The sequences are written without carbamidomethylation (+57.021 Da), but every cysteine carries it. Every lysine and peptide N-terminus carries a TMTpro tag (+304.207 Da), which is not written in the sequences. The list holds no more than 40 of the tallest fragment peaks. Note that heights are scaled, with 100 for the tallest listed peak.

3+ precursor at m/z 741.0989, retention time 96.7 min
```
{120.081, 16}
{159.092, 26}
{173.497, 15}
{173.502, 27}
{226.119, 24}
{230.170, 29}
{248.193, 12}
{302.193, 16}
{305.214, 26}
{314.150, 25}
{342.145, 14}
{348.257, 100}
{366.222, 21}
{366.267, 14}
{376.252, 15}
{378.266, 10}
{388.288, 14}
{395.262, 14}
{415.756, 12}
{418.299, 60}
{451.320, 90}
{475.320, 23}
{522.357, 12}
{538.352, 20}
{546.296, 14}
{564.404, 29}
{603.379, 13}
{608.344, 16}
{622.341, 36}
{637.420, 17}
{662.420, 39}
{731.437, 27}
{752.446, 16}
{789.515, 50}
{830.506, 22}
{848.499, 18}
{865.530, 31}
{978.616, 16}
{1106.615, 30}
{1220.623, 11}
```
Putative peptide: AVQQVFEHILDVSK
Estimated confidence: 99%
Modified residues: only the fixed ones
Elemental formula: C89[13C]14H167N21[15N]4O28
Theoretical neutral mass: 2220.2763 Da
Precursor mass error: -0.7 ppm
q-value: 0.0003
Order not shown by the fragments: F6-E7
Fragment matches: 120.081 imm. F; 305.214 whole tag; 348.257 a1; 376.252 b1; 451.320 y1; 475.320 b2; 538.352 y2; 603.379 b3; 622.341 b8²⁺; 637.420 y3; 731.437 b4; 752.446 y4; 830.506 b5; 848.499 y5-NH3; 865.530 y5; 978.616 y6; 1106.615 b7

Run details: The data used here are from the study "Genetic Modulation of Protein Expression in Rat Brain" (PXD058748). Sampled organism(s): Rattus norvegicus. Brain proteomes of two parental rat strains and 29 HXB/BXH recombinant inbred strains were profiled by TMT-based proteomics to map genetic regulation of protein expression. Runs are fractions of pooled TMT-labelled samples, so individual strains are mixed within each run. The sample: material: whole brain. Digestion protease: trypsin. Instrument: Orbitrap Fusion (fragmentation by HCD).